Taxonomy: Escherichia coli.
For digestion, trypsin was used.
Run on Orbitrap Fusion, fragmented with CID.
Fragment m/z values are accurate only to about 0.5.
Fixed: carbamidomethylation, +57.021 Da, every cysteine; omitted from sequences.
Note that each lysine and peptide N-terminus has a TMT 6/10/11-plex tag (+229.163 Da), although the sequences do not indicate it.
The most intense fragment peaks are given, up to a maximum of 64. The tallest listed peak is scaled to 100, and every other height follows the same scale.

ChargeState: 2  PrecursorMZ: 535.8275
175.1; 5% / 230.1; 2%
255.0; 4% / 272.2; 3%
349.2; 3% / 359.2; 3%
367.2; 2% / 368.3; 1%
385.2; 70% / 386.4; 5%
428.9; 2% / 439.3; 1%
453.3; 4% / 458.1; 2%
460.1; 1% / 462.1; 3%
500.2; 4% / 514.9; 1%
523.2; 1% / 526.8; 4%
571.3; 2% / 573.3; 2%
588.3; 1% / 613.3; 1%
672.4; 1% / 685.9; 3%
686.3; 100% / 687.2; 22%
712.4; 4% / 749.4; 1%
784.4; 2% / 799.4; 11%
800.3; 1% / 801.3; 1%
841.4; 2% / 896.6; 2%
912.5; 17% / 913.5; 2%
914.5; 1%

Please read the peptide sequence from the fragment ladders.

Precursor m/z 535.8275 at 2+ works out to 1069.640 Da neutral mass.

The y series goes from the C-terminus, and its starting value is water plus a proton (19.018):
y1 175.1: +156.1 = R
y2 272.2: +97.1 = P
y3 385.2: +113.0 = L/I
y4 500.2: +115.0 = D
y6 712.4: +212.2 = a mass that would fit D + P, or L/I + V
Gap from the last y ion to MH+: 358.2 = E with the terminal +229.16

b-ion ladder, read starting at the N-terminus, from a single proton (1.007):
b1 359.2: +358.2 = E with the terminal +229.16
b2 458.1: +98.9 = V
b3 571.3: +113.2 = L/I
b4 686.3: +115.0 = D
b5 799.4: +113.1 = L/I
What remains between the final b ion and the whole peptide (MH+, less water)? 253.2 = a mass that would fit P + R

The matched peptide is EVLDIPR, calculated mass 1069.633 Da. Caveat: nothing in these steps tells L from I.

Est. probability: 99%
Ion assignments:
y1	175.1
y2-17	255.0
y2	272.2
b1	359.2
y3	385.2
y3 M+1	386.4
b2	458.1
y4	500.2
precursor-18^2	526.8
b3	571.3
b4	686.3
b4 M+1	687.2
y6	712.4
b5	799.4
b5 M+1	800.3